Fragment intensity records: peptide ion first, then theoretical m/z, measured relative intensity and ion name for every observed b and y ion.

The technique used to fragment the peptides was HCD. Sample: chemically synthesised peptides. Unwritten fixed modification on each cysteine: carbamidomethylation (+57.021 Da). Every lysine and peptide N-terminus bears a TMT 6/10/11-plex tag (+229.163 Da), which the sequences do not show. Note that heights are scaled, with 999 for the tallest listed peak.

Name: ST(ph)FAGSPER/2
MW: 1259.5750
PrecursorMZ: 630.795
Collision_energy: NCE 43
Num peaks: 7
175.119 999 y1
304.162 30 y2
317.202 190 b1
401.214 110 y3
545.268 90 y5
616.305 130 y6
763.373 260 y7

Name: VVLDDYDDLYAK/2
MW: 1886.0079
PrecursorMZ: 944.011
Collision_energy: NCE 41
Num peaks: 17
329.239 999 b1
376.276 430 y1
428.307 509 b2
447.313 310 y2
541.391 130 b3
610.376 170 y3
656.418 200 b4
723.460 150 y4
771.445 210 b5
838.487 70 y5
934.508 20 b6
953.514 20 y6
1049.535 60 b7
1116.578 40 y7
1164.562 160 b8
1231.604 20 y8
1277.646 30 b9

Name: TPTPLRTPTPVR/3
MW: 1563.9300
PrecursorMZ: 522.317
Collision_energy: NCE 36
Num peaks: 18
175.119 999 y1
274.187 40 y2
285.174 60 y5(2+)
331.218 370 b1
371.240 110 y3
448.282 260 b6(2+)
472.288 40 y4
498.806 110 b7(2+)
518.817 80 y9(2+)
529.318 500 b3
569.341 410 y5
597.856 559 b9(2+)
617.867 420 y11(2+)
626.371 80 b4
646.382 120 b10(2+)
670.388 260 y6
695.916 350 b11(2+)
739.455 90 b5